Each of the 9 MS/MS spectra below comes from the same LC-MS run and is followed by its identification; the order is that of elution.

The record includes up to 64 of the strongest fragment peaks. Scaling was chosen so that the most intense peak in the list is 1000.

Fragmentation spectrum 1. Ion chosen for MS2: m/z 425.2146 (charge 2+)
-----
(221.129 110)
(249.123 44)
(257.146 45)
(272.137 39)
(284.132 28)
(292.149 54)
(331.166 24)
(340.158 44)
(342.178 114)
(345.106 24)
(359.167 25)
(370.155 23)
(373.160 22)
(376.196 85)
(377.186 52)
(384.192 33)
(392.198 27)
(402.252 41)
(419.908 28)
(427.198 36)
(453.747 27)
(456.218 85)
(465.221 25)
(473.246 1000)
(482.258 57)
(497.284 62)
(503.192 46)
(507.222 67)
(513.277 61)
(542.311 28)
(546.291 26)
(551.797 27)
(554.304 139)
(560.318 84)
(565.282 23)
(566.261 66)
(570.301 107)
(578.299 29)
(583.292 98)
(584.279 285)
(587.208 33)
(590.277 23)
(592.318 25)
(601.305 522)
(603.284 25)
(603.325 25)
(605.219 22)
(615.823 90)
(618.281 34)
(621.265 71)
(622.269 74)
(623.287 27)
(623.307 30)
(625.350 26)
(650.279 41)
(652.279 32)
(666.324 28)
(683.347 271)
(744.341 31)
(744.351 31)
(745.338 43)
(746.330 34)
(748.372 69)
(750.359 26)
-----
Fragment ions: 221.129 is a2; 249.123 is b2; 272.137 is y2-17; 292.149 is y5-18(2+); 376.196 is y3; 473.246 is y4; 583.292 is y5-18; 584.279 is y5-17; 601.305 is y5; 748.372 is y6
Candidate: TFQPSNR - confident

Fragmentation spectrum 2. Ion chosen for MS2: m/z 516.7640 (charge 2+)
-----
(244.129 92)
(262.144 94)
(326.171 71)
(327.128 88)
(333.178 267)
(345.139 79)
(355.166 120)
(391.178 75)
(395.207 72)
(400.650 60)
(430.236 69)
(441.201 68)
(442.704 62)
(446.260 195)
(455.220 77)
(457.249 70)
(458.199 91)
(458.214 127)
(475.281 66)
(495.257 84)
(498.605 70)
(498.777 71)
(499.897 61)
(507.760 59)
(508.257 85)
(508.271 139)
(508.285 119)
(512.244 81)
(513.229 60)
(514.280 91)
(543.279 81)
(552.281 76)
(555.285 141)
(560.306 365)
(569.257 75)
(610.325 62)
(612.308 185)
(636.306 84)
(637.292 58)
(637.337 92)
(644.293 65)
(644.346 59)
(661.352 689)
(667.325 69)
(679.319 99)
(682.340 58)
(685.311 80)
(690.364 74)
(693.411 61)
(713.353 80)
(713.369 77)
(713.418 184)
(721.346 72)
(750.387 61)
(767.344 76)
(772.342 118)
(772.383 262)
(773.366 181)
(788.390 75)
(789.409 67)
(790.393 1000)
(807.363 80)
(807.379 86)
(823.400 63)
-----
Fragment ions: 244.129 is y2-18; 262.144 is y2; 327.128 is int ETN-18; 333.178 is y3; 345.139 is int ETN; 446.260 is y4; 455.220 is b4-18; 507.760 is p-18(2+); 508.257 is p-17(2+); 543.279 is y5-17; 560.306 is y5; 569.257 is b5-18; 661.352 is y6; 682.340 is b6-18; 772.383 is y7-18; 773.366 is y7-17; 790.393 is y7
Candidate: EIETNLADK - confident

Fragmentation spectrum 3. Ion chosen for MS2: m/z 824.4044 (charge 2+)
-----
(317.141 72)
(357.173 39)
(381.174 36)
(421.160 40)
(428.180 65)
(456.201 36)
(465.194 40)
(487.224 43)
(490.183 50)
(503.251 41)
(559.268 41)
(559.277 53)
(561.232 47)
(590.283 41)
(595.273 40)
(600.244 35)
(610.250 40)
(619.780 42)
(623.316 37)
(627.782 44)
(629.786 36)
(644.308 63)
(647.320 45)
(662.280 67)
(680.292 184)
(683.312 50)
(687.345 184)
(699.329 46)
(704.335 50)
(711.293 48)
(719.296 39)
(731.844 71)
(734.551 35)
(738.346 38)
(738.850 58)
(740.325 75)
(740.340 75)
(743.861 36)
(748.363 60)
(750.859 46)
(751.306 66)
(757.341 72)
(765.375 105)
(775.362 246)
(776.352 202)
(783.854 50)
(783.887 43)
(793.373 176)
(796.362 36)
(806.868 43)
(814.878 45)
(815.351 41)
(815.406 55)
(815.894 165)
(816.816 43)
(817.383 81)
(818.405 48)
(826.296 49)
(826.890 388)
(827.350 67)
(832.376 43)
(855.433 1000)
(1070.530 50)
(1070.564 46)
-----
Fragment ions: 465.194 is b4; 561.232 is b5-18; 590.283 is y5; 662.280 is b6-18; 680.292 is b6; 687.345 is y6; 765.375 is a7; 775.362 is b7-18; 776.352 is b7-17; 793.373 is b7; 815.406 is p-18(2+); 815.894 is p-17(2+); 855.433 is y8
Candidate: YATENTIPAPNSNQK - probable

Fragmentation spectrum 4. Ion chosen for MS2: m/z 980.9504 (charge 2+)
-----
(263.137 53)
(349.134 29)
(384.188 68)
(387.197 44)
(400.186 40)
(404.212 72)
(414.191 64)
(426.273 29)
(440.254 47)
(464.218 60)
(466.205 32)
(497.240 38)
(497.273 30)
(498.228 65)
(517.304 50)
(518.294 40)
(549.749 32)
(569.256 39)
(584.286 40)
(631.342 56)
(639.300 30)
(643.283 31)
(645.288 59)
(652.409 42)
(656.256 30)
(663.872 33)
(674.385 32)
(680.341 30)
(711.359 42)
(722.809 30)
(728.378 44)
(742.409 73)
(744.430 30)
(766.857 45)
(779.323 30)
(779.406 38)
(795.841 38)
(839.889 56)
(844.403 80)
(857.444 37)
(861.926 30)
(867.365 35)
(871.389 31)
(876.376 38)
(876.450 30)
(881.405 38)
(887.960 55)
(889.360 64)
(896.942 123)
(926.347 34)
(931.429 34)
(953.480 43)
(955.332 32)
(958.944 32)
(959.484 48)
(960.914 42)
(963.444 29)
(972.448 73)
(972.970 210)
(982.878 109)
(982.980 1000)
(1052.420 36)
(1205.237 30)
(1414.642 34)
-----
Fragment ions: 404.212 is y4; 498.228 is b5; 517.304 is y5; 645.288 is b6; 742.409 is y8; 953.480 is y10-18; 972.448 is p-17(2+)
Candidate: SPQGQFTEDDNPGALAEGK - probable

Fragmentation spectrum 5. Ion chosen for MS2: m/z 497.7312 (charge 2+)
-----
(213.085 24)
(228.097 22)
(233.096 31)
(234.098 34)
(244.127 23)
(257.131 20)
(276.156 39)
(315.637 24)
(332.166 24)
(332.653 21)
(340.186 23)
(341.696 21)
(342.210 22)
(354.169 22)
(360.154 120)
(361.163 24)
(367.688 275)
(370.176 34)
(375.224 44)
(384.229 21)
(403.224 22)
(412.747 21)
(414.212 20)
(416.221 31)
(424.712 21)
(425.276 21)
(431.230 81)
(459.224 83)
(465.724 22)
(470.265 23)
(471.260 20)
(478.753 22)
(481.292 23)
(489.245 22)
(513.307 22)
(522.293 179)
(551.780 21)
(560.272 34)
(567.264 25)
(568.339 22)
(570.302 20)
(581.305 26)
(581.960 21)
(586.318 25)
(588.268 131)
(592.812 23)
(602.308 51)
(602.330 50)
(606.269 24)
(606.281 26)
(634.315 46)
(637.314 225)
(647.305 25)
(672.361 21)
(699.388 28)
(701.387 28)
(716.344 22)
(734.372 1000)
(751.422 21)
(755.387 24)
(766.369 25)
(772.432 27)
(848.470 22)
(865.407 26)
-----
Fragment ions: 213.085 is int PD; 233.096 is a2; 276.156 is y2; 360.154 is int PDF; 367.688 is y6(2+); 375.224 is y3; 459.224 is int PDFV; 522.293 is y4; 588.268 is int PDFVE; 637.314 is y5; 734.372 is y6; 865.407 is y7
Candidate: EMPDFVEK - confident

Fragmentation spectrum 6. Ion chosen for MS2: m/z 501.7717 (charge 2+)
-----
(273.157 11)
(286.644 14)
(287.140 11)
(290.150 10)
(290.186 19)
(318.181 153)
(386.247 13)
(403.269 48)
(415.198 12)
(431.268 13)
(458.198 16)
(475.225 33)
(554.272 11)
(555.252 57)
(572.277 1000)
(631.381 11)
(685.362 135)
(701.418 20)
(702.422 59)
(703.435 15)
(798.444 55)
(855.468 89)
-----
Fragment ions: 286.644 is y5(2+); 290.186 is a3; 318.181 is b3; 403.269 is a4; 431.268 is b4; 458.198 is y4-17; 475.225 is y4; 554.272 is y5-18; 555.252 is y5-17; 572.277 is y5; 685.362 is y6; 798.444 is y7; 855.468 is y8
Candidate: FGLIPNADR - confident

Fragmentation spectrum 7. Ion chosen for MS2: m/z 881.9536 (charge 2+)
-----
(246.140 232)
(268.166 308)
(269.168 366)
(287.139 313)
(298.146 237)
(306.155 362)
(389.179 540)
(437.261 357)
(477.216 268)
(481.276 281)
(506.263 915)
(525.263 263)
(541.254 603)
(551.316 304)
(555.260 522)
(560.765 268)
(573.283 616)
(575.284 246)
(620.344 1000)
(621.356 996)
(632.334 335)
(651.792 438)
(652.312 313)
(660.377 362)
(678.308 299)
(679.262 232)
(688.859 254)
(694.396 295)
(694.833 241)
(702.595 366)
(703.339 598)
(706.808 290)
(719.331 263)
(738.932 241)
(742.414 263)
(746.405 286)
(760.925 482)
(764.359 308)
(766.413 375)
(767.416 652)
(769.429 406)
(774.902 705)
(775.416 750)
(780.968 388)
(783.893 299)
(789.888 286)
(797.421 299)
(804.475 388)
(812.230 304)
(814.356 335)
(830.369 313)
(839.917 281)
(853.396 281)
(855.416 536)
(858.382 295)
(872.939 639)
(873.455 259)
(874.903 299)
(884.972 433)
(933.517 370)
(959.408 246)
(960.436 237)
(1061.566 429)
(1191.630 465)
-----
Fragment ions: 573.283 is b5; 620.344 is y6; 774.902 is y14(2+); 804.475 is y8; 830.369 is b7; 872.939 is p-18(2+); 873.455 is p-17(2+); 933.517 is y9; 959.408 is b8; 1061.566 is y10
Candidate: VDTEKEQELAGAFGIR - probable

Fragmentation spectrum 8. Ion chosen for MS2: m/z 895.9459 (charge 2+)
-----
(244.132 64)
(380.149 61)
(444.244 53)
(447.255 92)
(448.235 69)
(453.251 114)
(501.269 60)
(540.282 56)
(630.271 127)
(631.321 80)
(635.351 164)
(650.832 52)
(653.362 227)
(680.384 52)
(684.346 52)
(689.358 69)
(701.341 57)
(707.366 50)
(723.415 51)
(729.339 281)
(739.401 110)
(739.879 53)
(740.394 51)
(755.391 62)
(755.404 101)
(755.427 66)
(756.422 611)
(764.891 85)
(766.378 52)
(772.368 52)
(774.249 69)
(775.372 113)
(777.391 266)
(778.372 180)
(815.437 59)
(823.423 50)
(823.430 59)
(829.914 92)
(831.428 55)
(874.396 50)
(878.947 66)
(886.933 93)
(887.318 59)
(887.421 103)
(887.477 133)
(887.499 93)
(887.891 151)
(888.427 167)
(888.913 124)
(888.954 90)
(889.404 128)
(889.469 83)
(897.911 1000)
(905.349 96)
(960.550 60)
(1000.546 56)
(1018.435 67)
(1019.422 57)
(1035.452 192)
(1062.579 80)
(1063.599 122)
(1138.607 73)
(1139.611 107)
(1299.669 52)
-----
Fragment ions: 650.832 is b12(2+); 707.366 is b13(2+); 739.401 is b7-17; 755.391 is b14-18(2+); 756.422 is b7; 829.914 is b15(2+); 886.933 is p-18(2+); 887.421 is p-17(2+); 1000.546 is b9; 1018.435 is y9-17; 1035.452 is y9
Candidate: KADINTIPFGENLNMN - probable

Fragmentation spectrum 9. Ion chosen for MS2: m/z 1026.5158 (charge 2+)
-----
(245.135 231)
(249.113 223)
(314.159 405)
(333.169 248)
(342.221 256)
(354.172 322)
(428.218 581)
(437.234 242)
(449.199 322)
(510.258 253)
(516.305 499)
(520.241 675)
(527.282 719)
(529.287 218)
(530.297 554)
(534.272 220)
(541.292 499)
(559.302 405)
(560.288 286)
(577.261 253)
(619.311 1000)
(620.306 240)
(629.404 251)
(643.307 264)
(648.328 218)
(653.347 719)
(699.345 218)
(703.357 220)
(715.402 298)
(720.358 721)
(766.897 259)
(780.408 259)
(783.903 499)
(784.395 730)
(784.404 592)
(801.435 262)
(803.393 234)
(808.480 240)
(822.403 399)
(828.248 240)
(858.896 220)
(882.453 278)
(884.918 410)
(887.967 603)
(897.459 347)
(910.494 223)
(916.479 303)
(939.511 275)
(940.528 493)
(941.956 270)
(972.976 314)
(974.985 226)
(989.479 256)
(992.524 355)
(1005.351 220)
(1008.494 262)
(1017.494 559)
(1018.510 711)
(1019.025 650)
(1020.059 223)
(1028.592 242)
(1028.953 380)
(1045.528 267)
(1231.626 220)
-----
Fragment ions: 516.305 is y5; 520.241 is b5; 619.311 is b6; 629.404 is y6; 720.358 is b7; 766.897 is y15(2+); 784.404 is y8-17; 801.435 is y8; 803.393 is b8-18; 989.479 is b10-18; 1017.494 is p-18(2+); 1045.528 is y10; 1231.626 is y12
Candidate: AVADYVTTSVDEDGIANALK - probable

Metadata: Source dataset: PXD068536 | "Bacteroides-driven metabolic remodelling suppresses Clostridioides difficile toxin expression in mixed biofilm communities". Origin (species): Phocaeicola dorei CL02T00C15. The study asks how Bacteroides species change Clostridioides difficile toxin expression in mixed biofilms. Proteomics compares Phocaeicola (Bacteroides) dorei biofilms grown alone with biofilms co-cultured with C. difficile, three biological replicates each. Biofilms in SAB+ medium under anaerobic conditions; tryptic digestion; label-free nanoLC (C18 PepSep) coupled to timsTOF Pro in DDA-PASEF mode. Experimental condition: strain: CL02T00C15; medium: SAB+ broth. The digest was prepared with trypsin. Measured on timsTOF Pro.